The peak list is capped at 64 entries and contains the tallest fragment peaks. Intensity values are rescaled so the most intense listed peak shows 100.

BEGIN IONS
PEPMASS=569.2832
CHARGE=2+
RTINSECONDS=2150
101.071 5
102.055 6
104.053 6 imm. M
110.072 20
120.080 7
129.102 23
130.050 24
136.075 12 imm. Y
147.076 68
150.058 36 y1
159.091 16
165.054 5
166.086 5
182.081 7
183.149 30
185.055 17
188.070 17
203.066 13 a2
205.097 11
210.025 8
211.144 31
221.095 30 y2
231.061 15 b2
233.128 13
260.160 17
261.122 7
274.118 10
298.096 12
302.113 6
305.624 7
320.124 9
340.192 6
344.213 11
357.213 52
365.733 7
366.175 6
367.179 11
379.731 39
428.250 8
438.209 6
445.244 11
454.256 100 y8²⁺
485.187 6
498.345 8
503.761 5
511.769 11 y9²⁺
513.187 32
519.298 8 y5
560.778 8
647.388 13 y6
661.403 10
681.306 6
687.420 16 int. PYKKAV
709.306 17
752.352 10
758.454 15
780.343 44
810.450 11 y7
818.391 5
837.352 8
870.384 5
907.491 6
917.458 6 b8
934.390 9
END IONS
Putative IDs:
- DDPYKKAVAM - very strong, 99%
Formula: C50H80N12O16S; Monoisotopic mass: 1136.5536 Da; Error: -1.5 ppm; Backbone bonds with an ion: 7 of 9; Organism: Homo sapiens; Cleavage: one end was not made by the enzyme

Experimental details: The sample comes from Homo sapiens. Sample details: material: prefrontal cortex, sarkosyl-insoluble filament extract; clinical group: FTLD-TDP type C; extract: sarkosyl-insoluble, chymotrypsin digest; fraction: 1. The protein sample was treated with chymotrypsin for digestion. Instrument = Q Exactive Plus; fragmentation = HCD.